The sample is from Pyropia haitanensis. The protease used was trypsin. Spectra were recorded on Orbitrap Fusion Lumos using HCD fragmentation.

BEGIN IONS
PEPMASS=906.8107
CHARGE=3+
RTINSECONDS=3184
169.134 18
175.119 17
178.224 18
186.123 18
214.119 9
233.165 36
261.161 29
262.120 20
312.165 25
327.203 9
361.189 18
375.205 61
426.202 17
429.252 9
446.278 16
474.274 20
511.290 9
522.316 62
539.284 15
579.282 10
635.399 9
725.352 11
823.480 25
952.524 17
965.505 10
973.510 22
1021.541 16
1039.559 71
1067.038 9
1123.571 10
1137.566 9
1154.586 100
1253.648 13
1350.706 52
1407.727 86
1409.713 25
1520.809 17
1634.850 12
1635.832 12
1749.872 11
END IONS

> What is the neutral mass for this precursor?
Take the m/z, subtract 1.00728, multiply what remains by 3, and you get 2717.410 Da.

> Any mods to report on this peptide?
The answer is no.

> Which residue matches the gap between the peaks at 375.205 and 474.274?
The observed gap, 99.069, agrees with the residue mass of valine (V), 99.068.

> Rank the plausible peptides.
IFNVLGEPVDNLGPVDSESTLPIHR (99%)

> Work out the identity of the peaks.
| m/z | ion |
|---|---|
| 175.119 | y1 |
| 186.123 | internal NV-CO |
| 214.119 | internal NV |
| 233.165 | a2 |
| 261.161 | b2 |
| 262.120 | internal FN |
| 327.203 | internal NVL |
| 361.189 | internal FNV |
| 375.205 | b3 |
| 426.202 | internal PVDN |
| 446.278 | a4 |
| 474.274 | b4 |
| 522.316 | y4 |
| 539.284 | internal PVDNL |
| 635.399 | y5 |
| 823.480 | y7 |
| 952.524 | y8 |
| 973.510 | y18²⁺ |
| 1021.541 | y9-H2O |
| 1039.559 | y9 |
| 1137.566 | y10-NH3 |
| 1154.586 | y10 |
| 1253.648 | y11 |
| 1350.706 | y12 |
| 1407.727 | y13 |
| 1520.809 | y14 |
| 1634.850 | y15 |
| 1749.872 | y16 |